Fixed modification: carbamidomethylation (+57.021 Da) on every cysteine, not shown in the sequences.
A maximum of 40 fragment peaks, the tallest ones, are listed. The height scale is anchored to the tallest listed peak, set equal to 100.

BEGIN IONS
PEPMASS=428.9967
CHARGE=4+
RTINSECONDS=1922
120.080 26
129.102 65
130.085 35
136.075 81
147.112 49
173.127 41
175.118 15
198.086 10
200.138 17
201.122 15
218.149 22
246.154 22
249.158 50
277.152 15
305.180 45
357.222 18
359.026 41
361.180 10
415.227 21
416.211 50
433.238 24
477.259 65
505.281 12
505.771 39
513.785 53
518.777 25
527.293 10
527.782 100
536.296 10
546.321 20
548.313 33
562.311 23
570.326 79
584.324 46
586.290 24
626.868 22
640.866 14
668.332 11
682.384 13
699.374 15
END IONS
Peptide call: SLRPLDRDTILQSAK, 0.99
Modified residues: none
Elemental formula: C73H129N23O24
Monoisotopic mass: 1711.9581 Da
Precursor error: -0.2 ppm
Matched intensity: 53%
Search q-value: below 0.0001
Protein match: Pyruvate dehydrogenase E1 component subunit beta (PTTT1_LOCUS12162, A0A8J9T1Q3)
Position in protein: 246-260
Organism: Phaeodactylum tricornutum
Measured neutral mass: 1711.958 Da
Order not shown by the fragments: S1-L2, P4-D6, R7-D8
Ions assigned: b9²⁺ (527.782), y1-H2O (129.102), b8²⁺ (477.259), y4-NH3 (416.211), y1 (147.112), b10²⁺ (584.324), y3 (305.180), a2 (173.127), y1-NH3 (130.085), b9-H2O²⁺ (518.777), y4 (433.238), y2 (218.149), y4-H2O (415.227), y5 (546.321), b3 (357.222), y2-H2O (200.138), b2 (201.122), b11²⁺ (640.866), b6 (682.384)

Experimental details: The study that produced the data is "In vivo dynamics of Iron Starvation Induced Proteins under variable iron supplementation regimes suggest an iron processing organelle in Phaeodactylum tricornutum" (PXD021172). Material from Phaeodactylum tricornutum was analysed. The digesting enzyme was trypsin. Spectra were acquired on Q Exactive Plus.